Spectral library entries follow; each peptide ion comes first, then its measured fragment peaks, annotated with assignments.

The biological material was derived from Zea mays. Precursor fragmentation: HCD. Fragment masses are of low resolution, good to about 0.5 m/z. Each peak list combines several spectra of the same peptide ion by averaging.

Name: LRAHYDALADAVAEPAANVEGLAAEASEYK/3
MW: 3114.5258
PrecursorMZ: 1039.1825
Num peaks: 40
169.1 125
354.2 123
414.3 143 b7 2+
453.3 115
470.8 137 b8 2+
506.5 142 b9 2+
526.3 103 y4
564.1 864 b10 2+
565.0 153
597.4 130 y5
599.6 999 b11 2+
600.4 178
649.1 351 b12 2+
684.6 338 b13 2+
749.2 282 b14 2+
756.5 160 b6
775.5 116
797.6 163 b15 2+ or y7
810.7 239 y16 2+
868.5 251 y8
869.5 123 y8 13C
940.6 106 b8
1126.6 198 b10
1127.7 138 b10 13C
1167.6 315 y11
1168.6 234 y11 13C
1197.7 159 b11
1198.7 109 b11 13C
1266.7 110 y12
1296.7 167 b12
1297.7 111 b12 13C
1367.8 100 b13
1380.8 134 y13
1381.7 105 y13 13C
1496.8 365 b14
1497.8 317 b14 13C
1498.9 104
1619.9 282 y16
1620.9 265 y16 13C
1621.9 102
How sure: 0.99

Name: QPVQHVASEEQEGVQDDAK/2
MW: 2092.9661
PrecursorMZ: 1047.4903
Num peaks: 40
129.3 130
147.2 69 y1
175.2 103
218.2 116 y2
333.3 109 y3
431.3 92 y4-NH3
448.3 77 y4
488.3 104
500.4 70
545.3 221
556.3 89
559.4 119 y5-NH3
573.4 340 b5-NH3
574.3 76 b5-NH3 13C
576.4 79 y5
644.5 102
656.6 75
672.4 225 b6-NH3
700.6 136
723.4 82
732.5 120 y7 or a7
743.5 145 b7-NH3
861.6 69 y8
903.5 105
918.5 143
936.6 328
937.5 180
941.6 69
948.6 108 a9
949.6 91
1030.4 117
1038.8 999 prec-H2O 2+
1039.6 719
1041.7 100
1105.6 101 b10
1118.6 68 y10
1334.6 90 y12
1346.7 84
1405.6 256 y13
1504.8 82 y14
How sure: 0.99

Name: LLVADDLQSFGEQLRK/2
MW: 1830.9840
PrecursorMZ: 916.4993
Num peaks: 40
147.2 94 y1
213.2 153
286.2 600
354.3 75
357.3 194
387.3 88
415.3 118
544.5 248 y4
609.4 89 b6-H2O
641.5 94
730.5 486 y6
819.5 82
836.5 137
877.6 374 y7
878.6 150 y7 13C
946.6 91 y8-H2O
947.6 118 y8-NH3
949.5 114
964.6 999 y8
965.6 407 y8 13C
1048.6 120
1075.6 191 y9-NH3
1077.7 82
1093.7 322
1150.6 163
1205.7 458 y10
1262.7 258
1263.7 134
1320.8 333 y11
1321.8 191 y11 13C
1333.8 305
1334.7 184
1435.8 426 y12
1436.8 273 y12 13C
1447.8 110
1489.9 93 y13-NH3
1506.8 578 y13
1507.9 376 y13 13C
1605.9 234 y14
1607.0 175 y14 13C
How sure: 0.99